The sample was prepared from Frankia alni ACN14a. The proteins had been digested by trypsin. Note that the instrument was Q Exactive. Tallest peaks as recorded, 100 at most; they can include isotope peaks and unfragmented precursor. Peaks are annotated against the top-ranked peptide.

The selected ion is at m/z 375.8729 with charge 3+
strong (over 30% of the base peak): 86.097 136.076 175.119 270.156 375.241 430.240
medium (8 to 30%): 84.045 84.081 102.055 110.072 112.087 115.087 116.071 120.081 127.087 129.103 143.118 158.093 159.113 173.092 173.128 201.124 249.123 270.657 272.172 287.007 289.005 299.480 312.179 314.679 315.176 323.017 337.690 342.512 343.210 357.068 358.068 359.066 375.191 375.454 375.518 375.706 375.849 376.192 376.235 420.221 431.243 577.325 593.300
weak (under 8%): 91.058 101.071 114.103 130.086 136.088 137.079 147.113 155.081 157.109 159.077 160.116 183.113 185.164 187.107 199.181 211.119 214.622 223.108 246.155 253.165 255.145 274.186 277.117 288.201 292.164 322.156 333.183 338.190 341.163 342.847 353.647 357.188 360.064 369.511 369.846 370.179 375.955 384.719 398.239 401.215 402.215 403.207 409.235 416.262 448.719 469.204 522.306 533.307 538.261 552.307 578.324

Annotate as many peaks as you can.
y1 116.071 | y2 272.172 | y3 343.210 | y4 430.240 | y5 593.300 | b2 292.164 | b3 420.221 | b4 533.307 | y2-NH3 255.145 | int SAR 315.176 | imm(Q-NH3) 84.045 | imm(K-NH3) 84.081 | imm(L/I) 86.097 | imm(Q) 101.071 | imm(R-NH3) 112.087 | imm(Y) 136.076 | imm(Y) isotope 137.079 | y4 isotope 431.243

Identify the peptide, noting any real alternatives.
YKQLYSARP - 99%

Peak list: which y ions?
y1, y2, y3, y4 and y5.